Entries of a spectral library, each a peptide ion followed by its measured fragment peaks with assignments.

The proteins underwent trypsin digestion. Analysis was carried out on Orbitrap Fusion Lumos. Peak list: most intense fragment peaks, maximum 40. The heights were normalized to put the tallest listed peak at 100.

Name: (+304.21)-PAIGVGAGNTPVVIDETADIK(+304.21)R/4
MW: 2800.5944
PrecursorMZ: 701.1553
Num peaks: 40
110.071 22
156.076 57
226.825 22
267.108 17
285.118 11
296.196 10 internal PVV
305.214 10 tag ion
322.207 12
323.224 47
371.742 12
400.252 19
418.298 15
432.187 10
473.303 43 b(2)
568.832 16 y(7)^2
571.827 11
586.387 37 b(3)
619.374 13
626.344 15 y(8)^2
643.409 100 b(4)
682.887 29 y(9)^2
732.421 39 y(10)^2
742.476 26 b(5)
748.415 14
770.427 25
781.955 18 y(11)^2
799.498 22 b(6)
821.953 10
830.482 81 y(12)^2
835.948 34
870.536 11 b(7)
877.458 11
881.006 10 y(13)^2
895.483 11
909.480 23
964.487 15
973.994 48
1251.685 13 y(8)
1364.767 11 y(9)
1504.843 10
Probability: 99%

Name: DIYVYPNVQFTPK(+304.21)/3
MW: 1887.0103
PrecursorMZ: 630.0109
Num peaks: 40
120.081 27 imm. F
136.075 40 imm. Y
201.123 40 a(2)
212.102 19 internal PN
226.816 26
226.832 9
229.117 20 b(2)
230.169 9
235.144 9
272.171 26
274.690 25 y(2)^2
305.214 14 tag ion
311.170 17 internal PNV
388.287 10
392.180 26 b(3)
439.228 10 internal PNVQ
451.319 63 y(1)
489.328 8
508.339 8
517.323 32
522.357 8
548.372 100 y(2)
564.404 9
613.366 9
649.420 13 y(3)
654.341 15
655.347 24
656.347 24
707.373 7
732.418 17
796.485 12 y(4)
801.409 9
802.413 27
803.415 29
845.505 9
866.981 7
988.605 7
1102.646 19
1104.650 24
1146.569 13
Probability: 99%

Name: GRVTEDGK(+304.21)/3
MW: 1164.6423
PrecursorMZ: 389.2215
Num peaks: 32
167.055 17
175.119 11
197.103 11 b(2)-17
214.130 20 b(2)
223.064 33
225.043 15
226.164 10 y(1)^2
226.810 10
226.825 100
231.044 9
281.685 11
286.151 9
299.062 31
301.059 20
304.162 13
305.214 32 tag ion
313.198 13 b(3)
317.203 16
340.190 25
340.523 42
346.207 24
374.532 28
396.235 13 b(4)-18
414.245 12 b(4)
439.239 8
451.322 30 y(1)
488.250 6
508.343 22 y(2)
515.293 10 a(5)
543.290 8 b(5)
605.359 10 y(3)-18
658.314 10 b(6)
Probability: 99%

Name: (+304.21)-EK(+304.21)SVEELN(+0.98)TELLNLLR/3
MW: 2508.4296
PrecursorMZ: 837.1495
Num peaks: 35
175.119 6 y(1)
206.389 6
214.319 5
217.405 5
223.159 5
226.810 25
226.826 100
230.170 11
243.431 5
270.544 5
289.010 6
315.135 5
359.244 5
383.422 5
434.257 7 b(1)
526.834 19 b(4)^2
591.353 7 b(5)^2
655.876 12 b(6)^2
712.411 8 b(7)^2
745.484 9
769.929 12 b(8)^2
820.959 6
831.477 11 prec-17^3
884.973 8 b(10)^2
885.477 16 b(10)^2 M+1
971.585 18 y(8)
1086.611 10 y(9)
1168.653 10
1175.150 35
1176.156 39
1177.668 35
1178.161 61
1458.791 9
2176.958 7
2199.198 7
Probability: 99%

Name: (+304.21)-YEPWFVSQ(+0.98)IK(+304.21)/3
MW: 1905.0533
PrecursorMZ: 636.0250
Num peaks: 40
120.081 49 imm. F
159.091 16 imm. W
217.082 6 internal SQ(+0.98)
219.148 3 internal FV-28
226.822 30
230.170 9
247.143 3 internal FV
256.144 5 internal PW-28
284.139 16 internal PW
298.139 3
305.214 8 tag ion
316.165 6
347.689 5
388.289 6
426.732 11
440.729 9
450.317 5
451.319 100 y(1)
468.277 22 b(1)
564.403 54 y(2)
565.360 4
569.325 7 a(2)
596.317 5
597.320 94 b(2)
618.399 4
619.375 5
675.434 4 y(3)-18
693.444 15 y(3)
694.373 31 b(3)
763.392 6
780.478 46 y(4)
852.456 28 a(4)
860.541 6
870.467 3
879.450 5
879.548 9 y(5)
880.451 87 b(4)
898.464 11
999.526 10 a(5)
1027.519 23 b(5)
Probability: 99%